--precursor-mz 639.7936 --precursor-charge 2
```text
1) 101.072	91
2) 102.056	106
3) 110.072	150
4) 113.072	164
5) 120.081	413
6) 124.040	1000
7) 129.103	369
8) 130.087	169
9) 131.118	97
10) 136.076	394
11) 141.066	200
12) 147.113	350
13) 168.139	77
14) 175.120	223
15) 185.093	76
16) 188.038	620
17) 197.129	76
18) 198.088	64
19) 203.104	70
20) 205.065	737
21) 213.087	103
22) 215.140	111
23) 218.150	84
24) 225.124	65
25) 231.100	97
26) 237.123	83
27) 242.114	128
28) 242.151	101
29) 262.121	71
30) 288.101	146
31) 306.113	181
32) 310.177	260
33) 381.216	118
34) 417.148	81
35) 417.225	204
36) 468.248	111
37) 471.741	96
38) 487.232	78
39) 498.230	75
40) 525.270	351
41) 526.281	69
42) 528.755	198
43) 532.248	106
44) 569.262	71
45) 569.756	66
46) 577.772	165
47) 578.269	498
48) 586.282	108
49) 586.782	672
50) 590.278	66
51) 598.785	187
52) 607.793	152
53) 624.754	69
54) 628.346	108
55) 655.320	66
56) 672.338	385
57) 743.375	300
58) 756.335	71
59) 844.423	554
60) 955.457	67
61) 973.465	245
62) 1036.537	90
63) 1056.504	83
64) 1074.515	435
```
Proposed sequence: GM[+15.9949]TETAFGSAYK [99%]
Elemental formula: C55H83N13O20S | Theoretical neutral mass: 1277.5598 Da | Mass error: +10.0 ppm | Intensity explained: 54% | Backbone bonds with an ion: 10 of 11 | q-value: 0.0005 | Peptide ends: one end was not made by the enzyme
Peaks accounted for:
```text
1) 101.072	91 ?
2) 102.056	106 immonium E
3) 110.072	150 ?
4) 113.072	164 ?
5) 120.081	413 immonium F
6) 124.040	1000 ?
7) 129.103	369 y1-18
8) 130.087	169 y1-17
9) 131.118	97 ?
10) 136.076	394 immonium Y
11) 141.066	200 b2-64
12) 147.113	350 y1
13) 168.139	77 ?
14) 175.120	223 ?
15) 185.093	76 ?
16) 188.038	620 ?
17) 197.129	76 ?
18) 198.088	64 ?
19) 203.104	70 TE-28 internal
20) 205.065	737 b2
21) 213.087	103 TE-18 internal
22) 215.140	111 ?
23) 218.150	84 ?
24) 225.124	65 ?
25) 231.100	97 TE internal
26) 237.123	83 ?
27) 242.114	128 b3-64
28) 242.151	101 ?
29) 262.121	71 ?
30) 288.101	146 b3-18
31) 306.113	181 b3
32) 310.177	260 y2
33) 381.216	118 y3
34) 417.148	81 b4-18
35) 417.225	204 ?
36) 468.248	111 y4
37) 471.741	96 ?
38) 487.232	78 y9(2+)
39) 498.230	75 ?
40) 525.270	351 y5
41) 526.281	69 ?
42) 528.755	198 y10-18(2+)
43) 532.248	106 ?
44) 569.262	71 ?
45) 569.756	66 ?
46) 577.772	165 ?
47) 578.269	498 ?
48) 586.282	108 ?
49) 586.782	672 ?
50) 590.278	66 ?
51) 598.785	187 ?
52) 607.793	152 precursor-64(2+)
53) 624.754	69 ?
54) 628.346	108 ?
55) 655.320	66 ?
56) 672.338	385 y6
57) 743.375	300 y7
58) 756.335	71 ?
59) 844.423	554 y8
60) 955.457	67 y9-18
61) 973.465	245 y9
62) 1036.537	90 ?
63) 1056.504	83 y10-18
64) 1074.515	435 y10
```

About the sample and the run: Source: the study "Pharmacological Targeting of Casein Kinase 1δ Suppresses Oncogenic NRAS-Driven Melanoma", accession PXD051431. The sample analysed here came from Homo sapiens. Recorded for this sample: strain: SK-MEL-103; material: cells; treatment: bait: FLAG-S-NRAS Q61R; extract: tandem affinity purification (anti-FLAG then S-protein). Enzyme used for proteolysis: trypsin. Recorded with HCD fragmentation (instrument: Q Exactive).